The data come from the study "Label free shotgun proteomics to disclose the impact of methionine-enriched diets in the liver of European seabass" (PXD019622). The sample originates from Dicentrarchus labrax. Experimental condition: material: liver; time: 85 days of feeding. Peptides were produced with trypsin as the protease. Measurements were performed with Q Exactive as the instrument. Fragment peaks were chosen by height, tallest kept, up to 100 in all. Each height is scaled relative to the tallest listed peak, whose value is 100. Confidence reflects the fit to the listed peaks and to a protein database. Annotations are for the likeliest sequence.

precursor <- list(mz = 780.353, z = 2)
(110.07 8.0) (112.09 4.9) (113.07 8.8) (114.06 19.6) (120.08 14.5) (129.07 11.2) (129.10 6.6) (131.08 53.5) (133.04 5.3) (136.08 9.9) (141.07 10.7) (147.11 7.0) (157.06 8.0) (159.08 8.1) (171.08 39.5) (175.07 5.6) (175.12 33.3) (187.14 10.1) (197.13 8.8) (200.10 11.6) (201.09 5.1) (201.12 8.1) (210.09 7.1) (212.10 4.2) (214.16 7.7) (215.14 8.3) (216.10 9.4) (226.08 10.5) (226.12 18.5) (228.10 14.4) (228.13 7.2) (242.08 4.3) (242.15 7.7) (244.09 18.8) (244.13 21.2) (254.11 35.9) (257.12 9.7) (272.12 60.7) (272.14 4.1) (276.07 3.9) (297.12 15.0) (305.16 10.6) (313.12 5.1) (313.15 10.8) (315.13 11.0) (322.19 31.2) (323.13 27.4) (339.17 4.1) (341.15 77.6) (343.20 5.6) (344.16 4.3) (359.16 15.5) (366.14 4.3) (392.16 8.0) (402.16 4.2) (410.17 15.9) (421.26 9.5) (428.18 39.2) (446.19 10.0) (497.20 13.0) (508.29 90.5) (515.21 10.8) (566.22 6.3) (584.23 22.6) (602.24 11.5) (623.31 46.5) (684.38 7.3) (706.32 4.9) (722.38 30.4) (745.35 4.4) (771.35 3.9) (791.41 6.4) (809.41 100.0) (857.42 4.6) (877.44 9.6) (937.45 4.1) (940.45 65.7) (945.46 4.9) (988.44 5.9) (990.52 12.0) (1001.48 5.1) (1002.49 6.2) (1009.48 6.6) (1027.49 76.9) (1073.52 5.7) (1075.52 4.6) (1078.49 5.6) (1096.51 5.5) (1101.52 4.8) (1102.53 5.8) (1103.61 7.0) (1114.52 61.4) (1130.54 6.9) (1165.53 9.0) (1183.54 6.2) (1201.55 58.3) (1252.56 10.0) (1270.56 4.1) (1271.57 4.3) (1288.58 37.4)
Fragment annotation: 112.09: imm. R-NH3, 114.06: b_1, 120.08: imm. F, 131.08: internal GT-CO, 141.07: internal GT-H2O, 157.06: internal SS-H2O, 159.08: internal GT, 171.08: b_2, 175.07: internal SS, 175.12: y_1, 244.13: a_3, 254.11: b_3-H2O, 272.12: b_3, 305.16: y_2-NH3, 322.19: y_2, 341.15: b_4-H2O, 359.16: b_4, 421.26: y_3, 428.18: b_5-H2O, 446.19: b_5, 508.29: y_4, 515.21: b_6-H2O, 602.24: b_7-H2O, 623.31: y_5, 722.38: y_6, 771.35: parent-H2O^2, 791.41: y_7-H2O, 809.41: y_7, 940.45: y_8, 1009.48: y_9-H2O, 1027.49: y_9, 1096.51: y_10-H2O, 1114.52: y_10, 1183.54: y_11-H2O, 1201.55: y_11, 1270.56: y_12-H2O, 1271.57: y_12-H2O+i, 1288.58: y_12
Rank 1: (ac)-AGTSSSSMSVDSVFR (very strong)
PTMs: acetylation on the N-terminus | Calculated mass: 1558.6933 Da | Matched intensity: 68% | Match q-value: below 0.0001 | Source protein: Glycine N-methyltransferase (gnmt, A0A8P4JUS2) | Protein positions: 2-16 | Neutral mass: 1558.691 Da